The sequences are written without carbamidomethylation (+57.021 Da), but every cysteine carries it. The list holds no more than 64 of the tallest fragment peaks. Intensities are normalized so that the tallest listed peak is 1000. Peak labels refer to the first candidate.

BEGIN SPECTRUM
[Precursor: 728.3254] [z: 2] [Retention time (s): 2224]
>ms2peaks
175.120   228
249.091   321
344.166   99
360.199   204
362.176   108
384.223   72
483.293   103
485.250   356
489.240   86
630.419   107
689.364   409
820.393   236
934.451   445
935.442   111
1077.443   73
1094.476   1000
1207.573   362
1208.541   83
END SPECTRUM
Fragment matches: 175.12 (y1), 360.20 (y4), 489.24 (y5), 689.36 (y7), 820.39 (y8), 934.45 (y9), 1094.48 (y10), 1207.57 (y11), 249.09 (b2), 362.18 (b3), 1077.44 (y10-NH3), 344.17 (b3-H2O)
Candidate sequences:
1) M(ox)TICNMSIEGGAR (confidence 0.99)
Calculated mass: 1454.6316 Da | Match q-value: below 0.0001 | Protein: 3-isopropylmalate dehydratase large subunit (leuC, Q57AZ0) | Organism: Brucella abortus | Measured neutral mass: 1454.636 Da

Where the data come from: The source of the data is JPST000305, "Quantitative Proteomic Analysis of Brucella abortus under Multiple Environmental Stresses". Sample from Brucella abortus. Peptides were produced with trypsin as the protease. Analysis was carried out on Q Exactive.